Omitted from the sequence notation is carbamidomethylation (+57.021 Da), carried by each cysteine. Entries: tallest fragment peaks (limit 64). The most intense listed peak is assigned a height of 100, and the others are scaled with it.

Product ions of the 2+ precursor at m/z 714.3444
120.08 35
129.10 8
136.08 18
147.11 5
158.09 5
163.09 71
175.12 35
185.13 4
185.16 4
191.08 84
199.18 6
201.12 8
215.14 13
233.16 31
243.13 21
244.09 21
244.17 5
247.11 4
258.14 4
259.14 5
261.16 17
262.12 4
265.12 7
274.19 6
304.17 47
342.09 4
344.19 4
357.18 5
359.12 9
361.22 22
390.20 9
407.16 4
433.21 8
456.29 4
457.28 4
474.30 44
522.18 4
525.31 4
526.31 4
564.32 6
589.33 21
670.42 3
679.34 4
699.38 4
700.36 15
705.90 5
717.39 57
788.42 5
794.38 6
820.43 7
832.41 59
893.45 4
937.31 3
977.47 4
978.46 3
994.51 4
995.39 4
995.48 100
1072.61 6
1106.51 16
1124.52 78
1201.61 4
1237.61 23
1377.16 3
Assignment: [Carbamyl]-FLEYDQDLSVR
Probability: 99%
Modifications: carbamylation on the N-terminus | Calculated mass: 1426.6729 Da | Precursor error: +1.0 ppm | Protein match: Sorting nexin-5 (SNX5, Q9Y5X3) | Organism: Homo sapiens
Peaks accounted for: 995.48: y8, 191.08: b1, 1124.52: y9, 163.09: a1, 832.41: y7, 717.39: y6, 304.17: b2, 474.30: y4, 120.08: imm F, 175.12: y1, 1237.61: y10, 361.22: y3, 589.33: y5, 243.13: internal LE, 244.09: internal DQ, 136.08: imm Y, 1106.51: y9-H2O, 700.36: y6-NH3, 215.14: internal LE-CO, 359.12: internal DQD, 201.12: internal LS, 433.21: b3, 274.19: y2, 357.18: internal QDL, 158.09: y1-NH3, 407.16: internal YDQ, 977.47: y8-H2O, 456.29: y4-H2O, 344.19: y3-NH3, 457.28: y4-NH3, 699.38: y6-H2O, 522.18: internal YDQD, 978.46: y8-NH3

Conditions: The sample material stems from Homo sapiens. Fragmentation = HCD.